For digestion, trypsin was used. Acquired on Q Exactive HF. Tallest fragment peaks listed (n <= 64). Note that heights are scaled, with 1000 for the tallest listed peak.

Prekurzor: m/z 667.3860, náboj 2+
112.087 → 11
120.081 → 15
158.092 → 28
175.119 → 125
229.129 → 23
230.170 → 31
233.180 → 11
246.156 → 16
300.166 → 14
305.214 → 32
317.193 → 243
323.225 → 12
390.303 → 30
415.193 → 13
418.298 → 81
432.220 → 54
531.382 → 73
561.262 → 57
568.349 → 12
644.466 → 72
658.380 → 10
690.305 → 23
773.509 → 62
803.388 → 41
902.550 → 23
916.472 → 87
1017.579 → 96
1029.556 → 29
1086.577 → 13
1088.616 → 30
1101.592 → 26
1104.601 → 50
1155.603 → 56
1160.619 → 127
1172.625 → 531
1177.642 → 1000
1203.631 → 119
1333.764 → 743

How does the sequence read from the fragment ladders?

For the precursor at m/z 667.3860 in charge state 2+, the neutral mass is 1332.757 Da.

For the y series, read from the C-terminus and start from water plus a proton (19.018):
y1 175.119: +156.101 = R
y2 246.156: +71.037 = A
y3 317.193: +71.037 = A
y4 432.220: +115.027 = D
y5 561.262: +129.042 = E
y6 690.305: +129.043 = E
y7 803.388: +113.083 = L/I
y8 916.472: +113.084 = L/I
Gap between the last y ion and the whole peptide (MH+): 417.29 = L/I with the terminal +304.21

For the b series, read from the N-terminus and start from a proton (1.007):
b1 418.298: +417.291 = L/I with the terminal +304.21
b2 531.382: +113.084 = L/I
b3 644.466: +113.084 = L/I
b4 773.509: +129.043 = E
b5 902.550: +129.041 = E
b6 1017.579: +115.029 = D
b7 1088.616: +71.037 = A
What remains between the final b ion and the whole peptide (MH+, less water)? 227.14 = a gap consistent with A + R, or L/I + N, or Q + V

[TMTpro]-LLLEEDAAR is the matched peptide, and its calculated mass is 1332.757 Da. These steps cannot tell L from I.

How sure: almost certain
Fragment assignments: y1 (175.119), y2 (246.156), y3 (317.193), y4 (432.220), y5 (561.262), y6 (690.305), y7 (803.388), y8 (916.472), b1 (418.298), b2 (531.382), b3 (644.466), b4 (773.509), b5 (902.550), b6 (1017.579), b7 (1088.616), y1-NH3 (158.092), y2-NH3 (229.129), y3-NH3 (300.166), y4-NH3 (415.193), a1 (390.303), precursor-H2O(2+) (658.380), precursor (1333.764), imm. R-NH3 (112.087), whole tag (305.214)